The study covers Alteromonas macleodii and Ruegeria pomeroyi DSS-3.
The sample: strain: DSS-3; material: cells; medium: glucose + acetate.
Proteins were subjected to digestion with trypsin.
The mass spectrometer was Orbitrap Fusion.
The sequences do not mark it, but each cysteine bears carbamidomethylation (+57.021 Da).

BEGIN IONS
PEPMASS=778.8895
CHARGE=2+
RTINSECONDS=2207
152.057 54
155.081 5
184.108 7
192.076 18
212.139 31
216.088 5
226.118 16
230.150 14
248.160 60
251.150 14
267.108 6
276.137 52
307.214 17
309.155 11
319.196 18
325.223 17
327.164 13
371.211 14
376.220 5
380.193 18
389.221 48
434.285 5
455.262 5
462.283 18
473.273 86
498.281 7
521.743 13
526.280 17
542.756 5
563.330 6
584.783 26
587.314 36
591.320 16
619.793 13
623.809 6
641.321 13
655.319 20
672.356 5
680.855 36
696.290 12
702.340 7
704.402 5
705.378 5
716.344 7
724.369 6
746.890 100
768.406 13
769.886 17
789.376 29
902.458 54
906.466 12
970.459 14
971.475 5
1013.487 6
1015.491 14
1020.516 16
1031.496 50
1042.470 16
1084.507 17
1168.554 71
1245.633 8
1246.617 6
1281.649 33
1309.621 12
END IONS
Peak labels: 248.160 = y2 +TK, 319.196 = y3 +A, 376.220 = y4 +G, 473.273 = y5 +P, 587.314 = y6 +N, 702.340 = y7 +D, 789.376 = y8 +S, 902.458 = y9 +L, 1031.496 = y10 +E, 1168.554 = y11 +H, 584.783 = y11^2, 1281.649 = y12 +L, 641.321 = y12^2, 705.378 = y13^2 +K, 276.137 = b2 +M[Oxidation]K, 389.221 = b3 +L, 526.280 = b4 +H, 655.319 = b5 +E, 768.406 = b6 +L, 970.459 = b8 +SD, 1084.507 = b9 +N, 542.756 = b9^2, 619.793 = b11^2 +PG, 1309.621 = b12 +A, 230.150 = y2-H2O, 455.262 = y5-H2O, 1013.487 = y10-H2O, 212.139 = b2-CH4SO, 325.223 = b3-CH4SO, 371.211 = b3-H2O, 462.283 = b4-CH4SO, 591.320 = b5-CH4SO, 906.466 = b8-CH4SO, 1020.516 = b9-CH4SO, 498.281 = a4, 746.890 = prec-CH4SO^2, 769.886 = prec-H2O^2, 155.081 = internal PG, 226.118 = internal PGA, 251.150 = internal LH, 267.108 = internal HE, 327.164 = internal PGAT, 380.193 = internal LHE
Proposed sequence: M[Oxidation]KLHELSDNPGATK - 99%
Formula: C65H109N19O23S
Calculated monoisotopic mass: 1555.7664 Da
Precursor error: -1.3 ppm
Matched intensity: 80%
Bonds covered: 12 of 13
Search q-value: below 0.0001
Protein match: Large ribosomal subunit protein uL15 (rplO, Q5LW38)
Protein's organism: Ruegeria pomeroyi
Neutral mass: 1555.764 Da
Residues whose order the peaks leave open: T13-K14